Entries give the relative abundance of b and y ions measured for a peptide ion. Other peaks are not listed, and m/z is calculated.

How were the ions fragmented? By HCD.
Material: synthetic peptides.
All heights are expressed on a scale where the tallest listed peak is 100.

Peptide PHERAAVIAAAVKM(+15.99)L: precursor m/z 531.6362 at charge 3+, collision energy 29
132.102	8	y1
235.119	14	b2
260.635	1	b4^2+
279.137	30	y2
289.173	3	y5^2+
296.154	3	b5^2+
324.691	4	y6^2+
331.672	42	b6^2+
360.210	4	y7^2+
381.206	100	b7^2+
407.232	39	y3
437.748	75	b8^2+
473.267	78	b9^2+
506.301	24	y4
508.785	55	b10^2+
544.304	39	b11^2+
577.338	31	y5
593.838	9	b12^2+
648.375	43	y6
657.886	4	b13^2+
662.337	20	b6
679.895	11	y13^2+
719.412	45	y7
731.403	3	b14^2+
748.424	9	y14^2+
761.405	91	b7
832.496	8	y8
874.489	22	b8
945.526	10	b9
1016.564	6	b10
1087.601	10	b11
1186.669	9	b12

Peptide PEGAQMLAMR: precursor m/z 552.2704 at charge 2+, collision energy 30
175.119	9	y1
227.103	33	b2
284.124	13	b3
306.159	4	y2
355.161	9	b4
377.197	11	y3
483.220	7	b5
490.281	11	y4
503.744	1	y9^2+
614.260	2	b6
621.321	22	y5
749.380	23	y6
798.381	1	b8
820.417	9	y7
877.438	100	y8
1006.481	50	y9

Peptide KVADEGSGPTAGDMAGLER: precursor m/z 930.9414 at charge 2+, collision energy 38
175.119	38	y1
228.171	10	b2
299.208	11	b3
304.162	5	y2
414.235	18	b4
474.267	15	y4
543.277	3	b5
545.304	14	y5
600.299	3	b6
676.345	100	y6
687.331	4	b7
744.352	10	b8
791.372	11	y7
848.393	51	y8
919.430	32	y9
1020.478	11	y10
1117.531	56	y11
1174.552	56	y12
1261.584	26	y13
1318.606	53	y14
1447.648	21	y15
1562.675	11	y16
1633.712	12	y17

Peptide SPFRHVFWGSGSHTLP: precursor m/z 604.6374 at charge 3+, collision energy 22
116.071	71	y1
229.155	14	y2
362.698	21	b6^2+
436.232	49	b7^2+
529.272	56	b8^2+
741.855	25	b13^2+
755.368	23	y8
792.379	41	b14^2+
848.921	100	b15^2+

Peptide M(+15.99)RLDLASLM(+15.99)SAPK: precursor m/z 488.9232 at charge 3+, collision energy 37
147.113	11	y1
244.166	61	y2
266.631	8	b4^2+
275.139	1	y5^2+
304.144	2	b2
315.203	9	y3
323.173	2	b5^2+
331.681	2	y6^2+
358.692	1	b6^2+
375.197	1	y7^2+
402.235	15	y4
467.257	2	y9^2+
532.255	100	b4
549.270	22	y5
645.339	51	b5
662.354	7	y6
716.376	15	b6
749.386	16	y7
803.408	9	b7
820.423	3	y8
916.492	2	b8

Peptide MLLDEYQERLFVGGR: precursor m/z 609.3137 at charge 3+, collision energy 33
175.119	2	y1
232.140	1	y2
245.132	20	b2
289.162	3	y3
358.216	1	b3
388.230	2	y4
402.746	4	y7^2+
467.267	1	y8^2+
473.243	1	b4
531.296	3	y9^2+
535.299	3	y5
589.779	1	b9^2+
612.828	15	y10^2+
648.383	3	y6
677.349	38	y11^2+
734.863	54	y12^2+
769.390	1	b12^2+
791.405	100	y13^2+
804.484	1	y7
847.947	22	y14^2+
933.526	1	y8

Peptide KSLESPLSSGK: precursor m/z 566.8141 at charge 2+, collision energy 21
147.113	7	y1
204.134	5	y2
216.134	14	b2
291.166	8	y3
329.218	6	b3
378.198	7	y4
458.261	15	b4
545.293	12	b5
588.335	13	y6
675.367	22	y7
755.430	5	b7
804.410	14	y8
842.462	4	b8
917.494	22	y9
929.494	5	b9
986.515	8	b10
1004.526	100	y10

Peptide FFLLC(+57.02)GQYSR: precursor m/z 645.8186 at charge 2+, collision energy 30
175.119	8	y1
262.151	6	y2
295.144	93	b2
385.666	8	y6^2+
408.228	38	b3
425.214	8	y3
442.208	2	y7^2+
498.750	5	y8^2+
521.312	2	b4
553.273	3	y4
572.284	2	y9^2+
610.294	38	y5
770.325	100	y6
883.409	86	y7
996.493	69	y8
1143.562	6	y9

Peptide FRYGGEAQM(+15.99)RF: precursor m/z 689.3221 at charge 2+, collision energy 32
166.086	8	y1
304.177	28	b2
322.187	7	y2
606.783	22	b10^2+
615.788	100	y10^2+
668.318	13	y5
710.326	35	b6
781.363	23	b7
909.421	37	b8
911.404	7	y8
1074.467	19	y9